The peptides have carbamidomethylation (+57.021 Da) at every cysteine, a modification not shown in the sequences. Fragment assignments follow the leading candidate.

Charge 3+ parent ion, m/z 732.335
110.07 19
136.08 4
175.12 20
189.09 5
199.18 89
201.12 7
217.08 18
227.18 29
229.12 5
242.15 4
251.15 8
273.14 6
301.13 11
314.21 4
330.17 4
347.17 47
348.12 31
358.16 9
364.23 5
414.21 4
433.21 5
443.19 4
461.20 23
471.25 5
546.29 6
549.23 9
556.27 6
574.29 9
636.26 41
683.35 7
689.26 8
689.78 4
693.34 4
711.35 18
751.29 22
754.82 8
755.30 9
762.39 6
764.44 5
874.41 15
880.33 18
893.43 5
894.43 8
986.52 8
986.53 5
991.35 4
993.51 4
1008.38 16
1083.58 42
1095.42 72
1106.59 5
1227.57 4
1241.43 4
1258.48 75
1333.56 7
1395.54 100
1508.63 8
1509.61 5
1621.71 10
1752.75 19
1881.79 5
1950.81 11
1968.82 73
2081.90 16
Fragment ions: 175.12 [y1 +R], 347.17 [y3 +GD], 549.23 [y5 +SD], 636.26 [y6 +S], 751.29 [y7 +D], 880.33 [y8 +E], 1008.38 [y9 +Q], 1095.42 [y10 +S], 1258.48 [y11 +Y], 1395.54 [y12 +H], 1508.63 [y13 +L], 754.82 [y13++], 1621.71 [y14 +L], 1752.75 [y15 +M], 1881.79 [y16 +E], 1968.82 [y17 +S], 2081.90 [y18 +L], 227.18 [b2 +LL], 314.21 [b3 +S], 574.29 [b5 +EM], 689.26 [y12-H2O++], 1950.81 [y17-H2O], 556.27 [b5-H2O], 199.18 [a2], 546.29 [a5], 189.09 [internal SE-CO], 201.12 [internal LS], 217.08 [internal SE], 251.15 [internal LH], 273.14 [internal HY-CO], 301.13 [internal HY], 348.12 [internal SEM], 364.23 [internal LLH], 414.21 [internal LHY], 461.20 [internal LSEM], 110.07 [imm(H)], 136.08 [imm(Y)]
Peptide: LLSEMLLHYSQEDSSDGDR (very high)
Modifications: none
Calculated mass: 2193.9848 Da
Share of listed intensity explained: 81%
Backbone bonds with an ion: 16 of 18
Residues the ladder does not order: S15-D16, G17-D18

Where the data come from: Protein digestion was performed with trypsin. The instrument in this experiment was Orbitrap Fusion Lumos.